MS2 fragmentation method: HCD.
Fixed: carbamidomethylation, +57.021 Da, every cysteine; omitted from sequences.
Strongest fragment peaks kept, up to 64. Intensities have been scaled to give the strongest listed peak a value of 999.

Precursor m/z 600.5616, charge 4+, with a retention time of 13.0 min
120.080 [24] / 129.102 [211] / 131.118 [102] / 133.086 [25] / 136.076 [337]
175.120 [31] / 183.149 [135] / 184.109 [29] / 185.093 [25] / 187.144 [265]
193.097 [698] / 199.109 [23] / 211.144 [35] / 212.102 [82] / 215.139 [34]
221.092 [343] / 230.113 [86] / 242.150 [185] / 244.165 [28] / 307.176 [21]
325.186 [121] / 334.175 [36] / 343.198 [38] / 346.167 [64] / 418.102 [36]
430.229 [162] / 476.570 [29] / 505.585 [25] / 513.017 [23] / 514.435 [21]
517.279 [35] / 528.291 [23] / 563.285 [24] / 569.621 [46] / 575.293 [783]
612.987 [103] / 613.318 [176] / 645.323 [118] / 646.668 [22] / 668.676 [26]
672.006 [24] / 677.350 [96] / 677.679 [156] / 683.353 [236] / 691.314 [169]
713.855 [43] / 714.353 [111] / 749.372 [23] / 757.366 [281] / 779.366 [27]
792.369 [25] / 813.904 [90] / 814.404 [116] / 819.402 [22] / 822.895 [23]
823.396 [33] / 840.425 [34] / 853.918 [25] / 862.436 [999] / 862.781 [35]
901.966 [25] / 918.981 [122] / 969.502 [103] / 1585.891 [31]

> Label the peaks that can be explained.
136.076: Y immonium | 175.120: y(1) | 183.149: int(LP-CO) | 187.144: int(TL-CO) | 193.097: a(2) | 199.109: int(TP) | 211.144: int(LP) | 212.102: int(QT-H2O) | 215.139: int(TL) | 221.092: b(2) | 230.113: int(QT) | 242.150: int(IQ) | 325.186: int(IQT-H2O) | 334.175: b(3) | 343.198: int(IQT) | 346.167: y(6)++ | 563.285: b(5) | 575.293: y(15)+++ | 612.987: y(16)+++ | 613.318: y(16)+++ M+1 | 645.323: y(11)++ | 646.668: y(17)+++ | 691.314: y(6) | 713.855: y(12)++ | 757.366: y(13)++ | 792.369: y(7) | 813.904: y(14)++ | 814.404: y(14)++ M+1 | 853.918: y(15)-NH3++ | 862.436: y(15)++ | 918.981: y(16)++ | 969.502: y(17)++

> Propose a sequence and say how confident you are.
GYIQTLPLSHNNRLTPGTTCR
Certainty: confident

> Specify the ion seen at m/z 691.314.
Ion y(6) is the peak at m/z 691.314: the last 6 residues (PGTTCR), charge 1+.

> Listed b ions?
b2, b3 and b5.